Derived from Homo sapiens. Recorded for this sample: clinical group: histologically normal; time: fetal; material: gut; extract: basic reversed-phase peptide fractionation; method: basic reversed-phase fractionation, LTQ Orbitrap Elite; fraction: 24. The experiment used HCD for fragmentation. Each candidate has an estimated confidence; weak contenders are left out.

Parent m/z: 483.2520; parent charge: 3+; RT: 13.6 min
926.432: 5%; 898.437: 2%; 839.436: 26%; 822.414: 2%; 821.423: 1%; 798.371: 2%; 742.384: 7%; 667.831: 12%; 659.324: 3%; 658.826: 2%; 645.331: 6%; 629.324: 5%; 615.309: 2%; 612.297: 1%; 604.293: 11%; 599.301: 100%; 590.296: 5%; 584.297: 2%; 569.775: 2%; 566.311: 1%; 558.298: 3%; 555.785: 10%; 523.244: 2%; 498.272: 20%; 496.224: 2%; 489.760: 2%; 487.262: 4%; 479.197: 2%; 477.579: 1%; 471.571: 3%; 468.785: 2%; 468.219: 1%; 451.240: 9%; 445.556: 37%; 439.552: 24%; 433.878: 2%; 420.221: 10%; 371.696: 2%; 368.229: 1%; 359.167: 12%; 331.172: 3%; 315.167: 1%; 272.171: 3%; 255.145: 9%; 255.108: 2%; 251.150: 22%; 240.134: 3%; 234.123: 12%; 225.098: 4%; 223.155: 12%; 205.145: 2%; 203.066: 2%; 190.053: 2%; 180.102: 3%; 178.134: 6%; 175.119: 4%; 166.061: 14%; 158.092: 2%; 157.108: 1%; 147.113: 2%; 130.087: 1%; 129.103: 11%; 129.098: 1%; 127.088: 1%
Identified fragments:
| m/z | ion |
|---|---|
| 175.119 | y1 |
| 272.171 | y2 |
| 487.262 | y4 |
| 558.298 | y5 |
| 645.331 | y6 |
| 742.384 | y7 |
| 371.696 | y7++ |
| 839.436 | y8 |
| 420.221 | y8++ |
| 498.272 | y9++ |
| 555.785 | y10++ |
| 599.301 | y11++ |
| 667.831 | y12++ |
| 445.556 | y12+++ |
| 251.150 | b2 |
| 157.108 | y1-H2O |
| 158.092 | y1-NH3 |
| 255.145 | y2-NH3 |
| 821.423 | y8-H2O |
| 822.414 | y8-NH3 |
| 489.760 | y9-NH3++ |
| 590.296 | y11-H2O++ |
| 658.826 | y12-H2O++ |
| 659.324 | y12-NH3++ |
| 223.155 | a2 |
| 477.579 | precursor-NH3+++ |
| 203.066 | internal-SD |
| 225.098 | internal-HS |
| 359.167 | internal-SDR |
| 496.224 | internal-HSDR |
Sequences that fit:
1. LHSDRPPSASQPR [0.99]
PTMs: none | Formula: C60H98N22O20 | Precursor mass error: +1.0 ppm | Intensity explained: 70% | Bond coverage: 11 of 12 | Source protein: von Willebrand factor A domain-containing protein 5A (VWA5A, O00534) | Taxon: Homo sapiens | Neutral mass: 1446.734 Da | Residues whose order the peaks leave open: S10-Q11